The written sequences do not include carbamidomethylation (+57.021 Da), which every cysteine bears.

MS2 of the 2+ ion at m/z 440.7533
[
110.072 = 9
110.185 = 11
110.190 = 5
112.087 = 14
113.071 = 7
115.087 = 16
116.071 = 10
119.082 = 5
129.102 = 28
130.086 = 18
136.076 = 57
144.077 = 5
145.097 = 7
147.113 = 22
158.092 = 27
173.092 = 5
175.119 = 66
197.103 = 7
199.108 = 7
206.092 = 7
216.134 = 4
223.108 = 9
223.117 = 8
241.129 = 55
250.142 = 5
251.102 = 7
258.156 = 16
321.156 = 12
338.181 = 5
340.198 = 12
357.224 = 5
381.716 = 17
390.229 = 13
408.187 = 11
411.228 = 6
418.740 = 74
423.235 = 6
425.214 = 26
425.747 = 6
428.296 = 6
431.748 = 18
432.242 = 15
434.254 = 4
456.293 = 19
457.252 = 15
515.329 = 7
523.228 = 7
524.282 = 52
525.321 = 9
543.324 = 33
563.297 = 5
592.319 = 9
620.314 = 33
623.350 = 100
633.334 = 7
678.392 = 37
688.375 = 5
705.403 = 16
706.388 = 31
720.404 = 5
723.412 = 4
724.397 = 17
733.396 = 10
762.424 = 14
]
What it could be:
#1 TRVVSYR (confidence 99%)
Modified residues: none | Calculated monoisotopic mass: 879.4926 Da | Explained intensity: 62% | Observed mass: 879.492 Da | Residues whose order the peaks leave open: none
Annotation:
[
110.072 = 9 (unknown)
110.185 = 11 (unknown)
110.190 = 5 (unknown)
112.087 = 14 (immonium R-NH3)
113.071 = 7 (unknown)
115.087 = 16 (unknown)
116.071 = 10 (unknown)
119.082 = 5 (unknown)
129.102 = 28 (unknown)
130.086 = 18 (unknown)
136.076 = 57 (immonium Y)
144.077 = 5 (unknown)
145.097 = 7 (unknown)
147.113 = 22 (unknown)
158.092 = 27 (y1-NH3+)
173.092 = 5 (unknown)
175.119 = 66 (y1+)
197.103 = 7 (unknown)
199.108 = 7 (unknown)
206.092 = 7 (unknown)
216.134 = 4 (unknown)
223.108 = 9 (int. SY-CO)
223.117 = 8 (unknown)
241.129 = 55 (b2-NH3+)
250.142 = 5 (unknown)
251.102 = 7 (int. SY)
258.156 = 16 (b2+)
321.156 = 12 (y2-NH3+)
338.181 = 5 (y2+)
340.198 = 12 (b3-NH3+)
357.224 = 5 (b3+)
381.716 = 17 (y6-NH3++)
390.229 = 13 (y6++)
408.187 = 11 (y3-NH3+)
411.228 = 6 (unknown)
418.740 = 74 (unknown)
423.235 = 6 (unknown)
425.214 = 26 (y3+)
425.747 = 6 (unknown)
428.296 = 6 (a4+)
431.748 = 18 (precursor-H2O++)
432.242 = 15 (precursor-NH3++)
434.254 = 4 (unknown)
456.293 = 19 (b4+)
457.252 = 15 (unknown)
515.329 = 7 (a5+)
523.228 = 7 (unknown)
524.282 = 52 (y4+)
525.321 = 9 (unknown)
543.324 = 33 (b5+)
563.297 = 5 (unknown)
592.319 = 9 (unknown)
620.314 = 33 (unknown)
623.350 = 100 (y5+)
633.334 = 7 (unknown)
678.392 = 37 (a6+)
688.375 = 5 (b6-H2O+)
705.403 = 16 (unknown)
706.388 = 31 (b6+)
720.404 = 5 (unknown)
723.412 = 4 (unknown)
724.397 = 17 (unknown)
733.396 = 10 (unknown)
762.424 = 14 (y6-NH3+)
]

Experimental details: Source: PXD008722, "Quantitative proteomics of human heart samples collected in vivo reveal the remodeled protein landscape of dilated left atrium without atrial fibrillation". Organism: Homo sapiens. Conditions of this sample: material: right atrium biopsy; clinical group: mitral valve regurgitation; fraction: 1. The proteins were cleaved with trypsin. Fragment spectra were generated by HCD and measured on Q Exactive.